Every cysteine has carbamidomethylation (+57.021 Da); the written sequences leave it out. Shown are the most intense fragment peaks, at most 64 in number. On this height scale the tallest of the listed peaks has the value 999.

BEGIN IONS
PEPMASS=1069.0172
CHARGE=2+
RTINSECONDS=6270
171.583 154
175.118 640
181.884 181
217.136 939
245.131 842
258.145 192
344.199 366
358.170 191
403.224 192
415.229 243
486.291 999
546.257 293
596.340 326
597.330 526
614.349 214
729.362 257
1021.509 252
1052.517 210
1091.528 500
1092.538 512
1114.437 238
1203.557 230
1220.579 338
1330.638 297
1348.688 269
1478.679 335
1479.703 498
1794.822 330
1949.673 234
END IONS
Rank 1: MIVSDIMQQAQYDQPLEK
Estimated probability: 90%
Other contenders: none found
Formula: C92H149N23O31S2; Error: -1.5 ppm; Protein match: A-kinase anchor protein 10, mitochondrial (AKAP10, O43572); Residues: 641-658; Observed mass: 2136.020 Da; Stretches of unproven order: M1-I2, S4-D5, M7-Q9, A10-D13, P15-K18
Fragment assignments: y_4 486.291; y_5 614.349; y_9 1091.528; y_12 1478.679; b_2 245.131; b_3 344.199; b_5 546.257; y_2-H2O 258.145; y_5-H2O 596.340; a_2 217.136; y_9 M+1 1092.538

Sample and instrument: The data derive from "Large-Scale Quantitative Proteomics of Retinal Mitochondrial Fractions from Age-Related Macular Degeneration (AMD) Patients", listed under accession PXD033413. Taxonomy: Homo sapiens. Sample conditions: material: retinal pigment epithelium, organelle-enriched fraction; clinical group: early AMD (Minnesota Grading System stage 2). Proteolysis was carried out with trypsin. Source instrument: Orbitrap Fusion Lumos.